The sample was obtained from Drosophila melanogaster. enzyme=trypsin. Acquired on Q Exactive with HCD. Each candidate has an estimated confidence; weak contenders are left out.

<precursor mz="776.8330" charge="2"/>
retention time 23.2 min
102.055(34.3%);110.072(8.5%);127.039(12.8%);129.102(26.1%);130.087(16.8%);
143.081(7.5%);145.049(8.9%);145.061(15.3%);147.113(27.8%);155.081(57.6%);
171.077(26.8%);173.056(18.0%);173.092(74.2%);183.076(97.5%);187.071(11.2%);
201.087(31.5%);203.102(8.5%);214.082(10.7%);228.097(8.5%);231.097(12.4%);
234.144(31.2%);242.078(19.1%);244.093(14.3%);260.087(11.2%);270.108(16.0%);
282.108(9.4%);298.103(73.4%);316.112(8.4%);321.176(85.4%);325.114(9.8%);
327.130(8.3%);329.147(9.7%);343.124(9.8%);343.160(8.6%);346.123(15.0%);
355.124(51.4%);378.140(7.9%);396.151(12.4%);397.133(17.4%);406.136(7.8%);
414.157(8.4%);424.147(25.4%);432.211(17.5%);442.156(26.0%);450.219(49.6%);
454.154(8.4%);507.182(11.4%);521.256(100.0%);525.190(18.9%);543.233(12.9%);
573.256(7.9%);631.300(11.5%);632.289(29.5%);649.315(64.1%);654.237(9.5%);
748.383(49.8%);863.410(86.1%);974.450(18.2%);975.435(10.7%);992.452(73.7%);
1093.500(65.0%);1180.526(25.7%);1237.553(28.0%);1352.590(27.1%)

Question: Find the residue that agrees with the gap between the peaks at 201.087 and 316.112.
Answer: Gap: 115.025 | Match: aspartate (D) | Residue mass: 115.027

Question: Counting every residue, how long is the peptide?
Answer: Its length is 15 residues.

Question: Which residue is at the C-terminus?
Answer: Lysine [K].

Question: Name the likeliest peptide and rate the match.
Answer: EADGSTEDVQAESSK - 99%

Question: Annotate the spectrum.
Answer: {"a1": 102.055, "y1-H2O": 129.102, "y1-NH3": 130.087, "internal GS": 145.061, "y1": 147.113, "internal DG": 173.056, "a2": 173.092, "b2-H2O": 183.076, "internal AD": 187.071, "b2": 201.087, "internal TE-CO": 203.102, "internal TE": 231.097, "y2": 234.144, "internal DGS-H2O": 242.078, "internal ADG": 244.093, "internal DGS": 260.087, "b3-H2O": 298.103, "b3": 316.112, "y3": 321.176, "internal QAE": 329.147, "internal DVQ": 343.160, "internal TED": 346.123, "b4-H2O": 355.124, "y8^2+": 432.211, "b5-H2O": 442.156, "y4": 450.219, "y5": 521.256, "y6-H2O": 631.300, "y6-NH3": 632.289, "y6": 649.315, "y7": 748.383, "y8": 863.410, "y9-H2O": 974.450, "y9": 992.452, "y10": 1093.500, "y11": 1180.526, "y12": 1237.553, "y13": 1352.590}